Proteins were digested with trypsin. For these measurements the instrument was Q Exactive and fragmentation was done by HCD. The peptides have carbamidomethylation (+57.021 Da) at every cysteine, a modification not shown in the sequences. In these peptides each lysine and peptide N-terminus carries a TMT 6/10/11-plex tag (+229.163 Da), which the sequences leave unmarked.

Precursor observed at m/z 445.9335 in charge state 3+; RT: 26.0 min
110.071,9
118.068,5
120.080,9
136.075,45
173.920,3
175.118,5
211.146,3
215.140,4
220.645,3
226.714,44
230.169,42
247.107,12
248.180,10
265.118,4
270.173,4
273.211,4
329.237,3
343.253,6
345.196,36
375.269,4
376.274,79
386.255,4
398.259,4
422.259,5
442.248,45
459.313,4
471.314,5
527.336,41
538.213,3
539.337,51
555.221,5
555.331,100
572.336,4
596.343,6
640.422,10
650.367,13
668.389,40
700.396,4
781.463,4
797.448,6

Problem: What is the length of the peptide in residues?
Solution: 7 residues in total.

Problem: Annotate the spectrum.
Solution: immonium Y (136.075) | int(PL) (211.146) | intact tag (230.169) | y2++ (270.173) | b1 (345.196) | y1 (376.274) | b2 (442.248) | a3 (527.336) | y2 (539.337) | b3 (555.331) | y3-H2O (650.367) | parent++ (668.389) | y4 (781.463)

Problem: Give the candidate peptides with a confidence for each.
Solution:
- DPLIEYK (confidence 0.99)

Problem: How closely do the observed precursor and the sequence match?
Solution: The theoretical value, m/z 445.9357, yields a relative error of -4.8 ppm.

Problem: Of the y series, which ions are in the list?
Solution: y1, y2 and y4.

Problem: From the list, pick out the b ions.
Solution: b1, b2 and b3.